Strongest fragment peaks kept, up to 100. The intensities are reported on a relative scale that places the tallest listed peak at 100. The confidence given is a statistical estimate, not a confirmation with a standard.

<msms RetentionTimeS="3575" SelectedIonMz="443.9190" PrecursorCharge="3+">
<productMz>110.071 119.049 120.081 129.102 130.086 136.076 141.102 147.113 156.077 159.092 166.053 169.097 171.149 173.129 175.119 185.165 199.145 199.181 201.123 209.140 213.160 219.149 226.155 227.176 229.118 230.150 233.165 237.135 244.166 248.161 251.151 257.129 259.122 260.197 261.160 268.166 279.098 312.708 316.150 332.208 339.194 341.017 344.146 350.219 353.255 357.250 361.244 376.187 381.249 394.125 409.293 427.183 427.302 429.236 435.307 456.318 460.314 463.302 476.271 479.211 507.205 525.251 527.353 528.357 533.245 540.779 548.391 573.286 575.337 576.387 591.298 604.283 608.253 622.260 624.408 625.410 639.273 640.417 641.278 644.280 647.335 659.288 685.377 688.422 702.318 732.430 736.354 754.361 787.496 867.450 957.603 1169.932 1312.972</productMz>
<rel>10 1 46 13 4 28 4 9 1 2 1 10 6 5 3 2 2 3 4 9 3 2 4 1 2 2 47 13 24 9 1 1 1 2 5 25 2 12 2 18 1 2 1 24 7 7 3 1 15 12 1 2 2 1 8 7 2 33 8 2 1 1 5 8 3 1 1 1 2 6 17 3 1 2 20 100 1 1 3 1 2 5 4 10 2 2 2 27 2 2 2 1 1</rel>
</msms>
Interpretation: HVLIIYDDLTK
Reliability: 99%
Calculated monoisotopic mass: 1328.7340 Da
Intensity explained: 36%
Cleavages seen: 9 of 10
Measured neutral mass: 1328.735 Da
Residues whose order the peaks leave open: H1-V2
Annotation: 110.071 -> imm. H | 129.102 -> y1-H2O | 130.086 -> y1-NH3 | 136.076 -> imm. Y | 147.113 -> y1 | 209.140 -> a2 | 230.150 -> y2-H2O | 237.135 -> b2 | 248.161 -> y2 | 332.208 -> b3-H2O | 344.146 -> int. DDL | 350.219 -> b3 | 361.244 -> y3 | 394.125 -> int. YDD | 435.307 -> a4 | 463.302 -> b4 | 476.271 -> y4 | 507.205 -> int. IYDD | 548.391 -> a5 | 573.286 -> y5-H2O | 576.387 -> b5 | 591.298 -> y5 | 736.354 -> y6-H2O | 754.361 -> y6 | 867.450 -> y7

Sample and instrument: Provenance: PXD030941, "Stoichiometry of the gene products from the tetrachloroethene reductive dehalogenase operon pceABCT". enzyme=trypsin. Measured on Orbitrap Exploris 480.